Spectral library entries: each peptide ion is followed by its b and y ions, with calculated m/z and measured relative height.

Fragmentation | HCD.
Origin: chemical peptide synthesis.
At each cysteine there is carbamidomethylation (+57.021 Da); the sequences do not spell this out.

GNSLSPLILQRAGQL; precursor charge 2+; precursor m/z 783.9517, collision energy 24
132.102|0.01 y1,172.072|0.03 b2,259.104|0.13 b3,260.160|0.03 y2,317.182|0.03 y3,372.188|0.06 b4
388.219|0.03 y4,459.220|0.15 b5,544.320|0.12 y5,554.846|0.28 y10^2,556.273|0.01 b6,590.346|0.01 b11^2
598.362|0.12 y11^2,654.375|0.03 b13^2,654.904|0.02 y12^2,669.357|0.05 b7,672.379|0.18 y6,698.420|0.03 y13^2
718.404|0.12 b14^2,782.441|0.11 b8,785.463|0.41 y7,895.525|0.04 b9,898.547|0.16 y8,1011.631|0.04 y9
1023.583|0.03 b10,1108.684|1.00 y10,1179.684|0.04 b11,1195.716|0.41 y11,1250.722|0.05 b12,1307.743|0.04 b13
1395.832|0.01 y13

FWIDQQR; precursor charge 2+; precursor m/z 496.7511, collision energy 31
175.119|0.04 y1,303.178|0.02 y2,330.177|0.01 y5^2,334.155|0.26 b2,423.217|0.02 y6^2,431.236|0.19 y3
546.263|0.36 y4,659.347|1.00 y5,845.426|0.15 y6

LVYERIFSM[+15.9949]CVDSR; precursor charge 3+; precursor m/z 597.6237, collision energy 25
175.119|0.01 y1,213.160|0.12 b2,262.151|0.06 y2,318.642|0.01 y5^2,331.187|0.01 b5^2,376.223|0.01 b3
377.178|0.02 y3,387.729|0.01 b6^2,392.160|0.01 y6^2,435.676|0.01 y7^2,476.246|0.01 y4,509.210|0.01 y8^2
578.297|0.01 b9^2,636.277|0.03 y5,643.803|0.02 y10^2,658.312|0.01 b10^2,661.367|0.01 b5,708.324|0.06 y11^2
774.451|0.01 b6,783.312|0.01 y6,789.856|1.00 y12^2,839.390|0.11 y13^2,870.344|0.02 y7,921.519|0.01 b7
1008.551|0.01 b8,1017.413|0.01 y8,1155.587|0.01 b9

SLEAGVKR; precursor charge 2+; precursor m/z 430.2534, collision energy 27
175.119|0.22 y1,201.123|0.47 b2,230.156|0.01 y4^2,265.674|0.05 y5^2,303.214|0.03 y2,330.166|0.08 b3
330.195|0.24 y6^2,386.737|0.17 y7^2,401.203|0.02 b4,458.225|0.01 b5,459.304|0.30 y4,530.341|0.53 y5
659.383|1.00 y6,772.468|0.01 y7

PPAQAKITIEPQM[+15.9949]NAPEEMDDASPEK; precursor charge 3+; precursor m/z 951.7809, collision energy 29
147.113|0.04 y1,373.208|0.30 y3,394.208|0.07 b4,460.240|0.12 y4,465.246|0.04 b5,525.303|0.06 b10^2
531.277|0.07 y5,573.830|0.08 b11^2,593.341|0.10 b6,624.258|0.17 y11^2,637.859|0.10 b12^2,646.304|0.11 y6
706.425|0.08 b7,711.376|0.13 b13^2,761.331|0.05 y7,768.398|0.13 b14^2,803.917|0.36 b15^2,807.472|0.06 b8
892.372|0.07 y8,902.872|0.41 y16^2,920.556|0.05 b9,1021.414|0.07 y9,1049.599|0.66 b10,1150.457|0.05 y10
1247.510|1.00 y11,1274.710|0.06 b12,1318.547|0.18 y12,1432.590|0.11 y13

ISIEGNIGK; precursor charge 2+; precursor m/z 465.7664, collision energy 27
147.113|0.02 y1,201.123|0.39 b2,204.134|0.08 y2,314.207|0.01 b3,317.218|0.03 y3,365.708|0.15 y7^2
409.224|0.02 y8^2,431.261|0.02 y4,443.250|0.02 b4,488.283|0.31 y5,614.314|0.03 b6,617.325|0.57 y6
730.409|0.70 y7,817.441|1.00 y8

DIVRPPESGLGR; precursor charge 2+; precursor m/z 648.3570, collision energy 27
175.119|0.22 y1,229.118|0.19 b2,328.187|0.04 b3,358.190|0.04 y7^2,406.717|0.12 y8^2,484.288|0.34 b4
484.767|0.04 y9^2,489.278|0.22 y5,534.301|0.07 y10^2,590.844|1.00 y11^2,807.436|0.23 b7,812.426|0.68 y8
951.489|0.17 b9,1064.573|0.09 b10,1121.595|0.10 b11

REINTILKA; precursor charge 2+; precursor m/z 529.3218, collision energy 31
218.150|0.40 y2,286.151|0.01 b2,307.666|0.06 b5^2,331.234|0.11 y3,364.208|0.03 b6^2,399.235|0.01 b3
484.798|0.01 b8^2,513.278|0.08 b4,614.326|0.62 b5,727.410|0.75 b6,840.494|1.00 b7,901.535|0.01 y8

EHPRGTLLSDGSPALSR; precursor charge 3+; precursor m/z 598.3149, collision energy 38
175.119|0.33 y1,262.151|0.12 y2,267.109|0.53 b2,272.166|0.34 y5^2,339.670|0.05 b6^2,375.235|0.18 y3
396.212|0.11 b7^2,446.272|0.35 y4,452.754|0.03 b8^2,520.263|0.02 b4,543.325|1.00 y5,582.294|0.02 b11^2
630.357|0.14 y6,678.332|0.12 b6,687.378|0.85 y7,763.918|0.66 y15^2,791.416|0.35 b7,802.405|0.33 y8
889.437|0.66 y9,904.500|0.10 b8,1002.521|0.11 y10,1106.559|0.05 b10,1273.675|0.03 y13

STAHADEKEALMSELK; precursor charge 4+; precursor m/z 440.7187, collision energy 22
147.113|0.16 y1,189.087|0.14 b2,238.639|0.12 y4^2,260.197|0.28 y2,304.160|0.10 y5^2,389.239|0.03 y3
476.271|0.85 y4,485.217|0.03 b9^2,500.917|0.04 y13^3,520.736|0.20 b10^2,524.596|1.00 y14^3,558.279|0.49 y15^3
577.278|0.71 b11^2,583.247|0.06 b6,589.310|0.04 y10^2,607.312|0.47 y5,642.798|0.05 b12^2,682.342|0.11 y12^2
712.290|0.03 b7,720.396|0.03 y6,920.476|0.03 y8

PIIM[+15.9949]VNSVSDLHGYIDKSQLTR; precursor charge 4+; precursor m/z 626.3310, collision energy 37
175.119|0.52 y1,211.144|1.00 b2,276.167|0.24 y2,324.228|0.30 b3,389.251|0.26 y3,439.902|0.12 y11^3
471.264|0.19 b4,477.597|0.11 y12^3,517.309|0.24 y4,570.332|0.11 b5,590.820|0.41 y10^2,604.341|0.86 y5
659.349|0.62 y11^2,684.375|0.12 b6,715.891|0.16 y12^2,732.436|0.48 y6,773.405|0.17 y13^2,816.921|0.61 y14^2
847.463|0.41 y7,866.455|0.15 y15^2,909.971|0.25 y16^2,960.547|0.37 y8,966.992|0.31 y17^2,1016.527|0.13 y18^2
1123.611|0.19 y9,1180.632|0.68 y10,1317.691|0.20 y11

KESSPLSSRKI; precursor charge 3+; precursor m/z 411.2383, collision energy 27
132.102|0.02 y1,252.169|0.01 y4^2,258.145|0.02 b2,260.197|0.01 y2,265.134|0.03 b5^2,295.685|0.06 y5^2
321.676|0.01 b6^2,345.177|0.01 b3,352.227|0.01 y6^2,365.193|0.01 b7^2,400.753|0.20 y7^2,416.298|0.02 y3
432.209|0.38 b4,444.269|0.05 y8^2,486.759|0.02 b9^2,487.785|0.08 y9^2,503.330|0.16 y4,529.262|0.13 b5
550.807|0.04 b10^2,552.306|0.14 y10^2,590.362|1.00 y5,642.346|0.04 b6,703.446|0.12 y6,800.499|0.07 y7
887.531|0.01 y8,972.511|0.01 b9,974.563|0.01 y9